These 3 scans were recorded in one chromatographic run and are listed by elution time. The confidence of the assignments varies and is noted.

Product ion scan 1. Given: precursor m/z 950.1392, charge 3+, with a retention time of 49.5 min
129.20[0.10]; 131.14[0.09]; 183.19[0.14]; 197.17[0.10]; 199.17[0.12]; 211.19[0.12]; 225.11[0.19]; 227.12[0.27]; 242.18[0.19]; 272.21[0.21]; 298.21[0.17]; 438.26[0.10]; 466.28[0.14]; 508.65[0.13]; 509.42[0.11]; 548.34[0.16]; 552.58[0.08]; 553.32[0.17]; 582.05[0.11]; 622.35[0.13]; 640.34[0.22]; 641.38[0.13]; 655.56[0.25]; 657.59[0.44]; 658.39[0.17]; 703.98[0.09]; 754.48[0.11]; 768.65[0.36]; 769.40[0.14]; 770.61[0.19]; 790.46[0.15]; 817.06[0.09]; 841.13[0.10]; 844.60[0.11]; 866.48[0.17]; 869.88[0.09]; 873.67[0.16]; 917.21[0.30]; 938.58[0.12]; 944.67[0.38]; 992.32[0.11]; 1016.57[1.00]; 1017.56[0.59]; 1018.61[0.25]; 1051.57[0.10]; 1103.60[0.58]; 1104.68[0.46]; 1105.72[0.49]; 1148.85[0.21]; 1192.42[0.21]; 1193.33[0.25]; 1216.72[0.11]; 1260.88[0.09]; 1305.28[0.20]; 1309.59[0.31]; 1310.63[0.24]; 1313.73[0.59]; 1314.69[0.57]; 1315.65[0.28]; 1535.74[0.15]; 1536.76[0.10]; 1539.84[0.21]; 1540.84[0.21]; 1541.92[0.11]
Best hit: unidentified
Measured neutral mass: 2847.396 Da

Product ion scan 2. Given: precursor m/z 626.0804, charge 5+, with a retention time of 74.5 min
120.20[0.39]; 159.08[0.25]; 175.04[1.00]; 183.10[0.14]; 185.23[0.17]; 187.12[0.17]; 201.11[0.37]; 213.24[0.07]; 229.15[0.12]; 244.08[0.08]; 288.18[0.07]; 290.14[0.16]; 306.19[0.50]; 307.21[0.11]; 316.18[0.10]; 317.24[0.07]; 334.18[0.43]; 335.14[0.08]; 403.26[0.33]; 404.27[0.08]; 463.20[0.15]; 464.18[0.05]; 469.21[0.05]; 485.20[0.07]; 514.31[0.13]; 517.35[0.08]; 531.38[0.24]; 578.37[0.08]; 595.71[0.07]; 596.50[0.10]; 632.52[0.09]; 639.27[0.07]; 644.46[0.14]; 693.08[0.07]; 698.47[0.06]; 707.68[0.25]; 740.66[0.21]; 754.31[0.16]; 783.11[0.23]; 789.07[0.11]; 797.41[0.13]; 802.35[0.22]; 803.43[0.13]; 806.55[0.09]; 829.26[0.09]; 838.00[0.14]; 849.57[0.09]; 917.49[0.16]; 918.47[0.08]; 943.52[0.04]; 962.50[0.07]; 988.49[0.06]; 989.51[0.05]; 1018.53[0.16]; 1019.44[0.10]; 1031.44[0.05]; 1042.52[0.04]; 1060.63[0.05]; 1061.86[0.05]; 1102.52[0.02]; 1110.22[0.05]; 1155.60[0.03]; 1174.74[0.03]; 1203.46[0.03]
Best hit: no peptide assigned
Measured neutral mass: 3125.366 Da

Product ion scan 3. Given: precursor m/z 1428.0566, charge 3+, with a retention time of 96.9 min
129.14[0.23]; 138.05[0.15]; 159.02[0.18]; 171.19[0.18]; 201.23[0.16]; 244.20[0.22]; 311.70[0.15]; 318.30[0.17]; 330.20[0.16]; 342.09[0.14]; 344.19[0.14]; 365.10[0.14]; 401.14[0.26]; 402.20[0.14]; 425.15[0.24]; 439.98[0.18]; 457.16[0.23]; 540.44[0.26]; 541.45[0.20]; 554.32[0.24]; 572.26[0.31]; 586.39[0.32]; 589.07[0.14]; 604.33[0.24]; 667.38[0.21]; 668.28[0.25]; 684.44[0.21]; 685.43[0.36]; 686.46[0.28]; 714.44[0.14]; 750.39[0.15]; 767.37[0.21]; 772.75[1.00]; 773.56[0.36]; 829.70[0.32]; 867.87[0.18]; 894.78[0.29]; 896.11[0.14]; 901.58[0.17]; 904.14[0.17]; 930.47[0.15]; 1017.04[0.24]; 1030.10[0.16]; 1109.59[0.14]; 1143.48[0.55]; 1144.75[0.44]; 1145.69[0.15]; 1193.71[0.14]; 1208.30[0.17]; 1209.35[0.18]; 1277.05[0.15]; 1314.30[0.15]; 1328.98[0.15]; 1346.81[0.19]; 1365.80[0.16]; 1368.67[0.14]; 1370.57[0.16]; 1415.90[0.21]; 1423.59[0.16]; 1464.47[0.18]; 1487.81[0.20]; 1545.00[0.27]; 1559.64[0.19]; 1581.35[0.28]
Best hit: no reliable match
Measured neutral mass: 4281.148 Da

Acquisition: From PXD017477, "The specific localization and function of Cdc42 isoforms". Sample source (organism): Homo sapiens. The study asks whether the two splice isoforms of CDC42, the ubiquitous (CDC42u) and the brain isoform (CDC42b), bind different partners. GFP-tagged constitutively active forms of each isoform, and a GFP-only control, were expressed in HEK cells and pulled down with GFP-Trap beads. Co-precipitated proteins were identified by LC-MS/MS with 4 replicates per condition. GFP-Trap pull-down from transfected HEK cell lysates, on-bead trypsin/LysC digestion, C18 StageTip desalting; nanoLC C18 50 cm, 100 min gradient, Orbitrap Fusion with HCD and ion-trap MS/MS; Sequest HT/Proteome Discoverer search results (.msf). Conditions of this sample: strain: HEK; material: cell lysate; extract: GFP-Trap immunoprecipitation, on-bead trypsin/LysC digest; time: 2 days after transfection. Digested with trypsin. Fragmentation was carried out by HCD, with Orbitrap Fusion as the instrument. The fragment scans are low resolution (about ±0.5 m/z).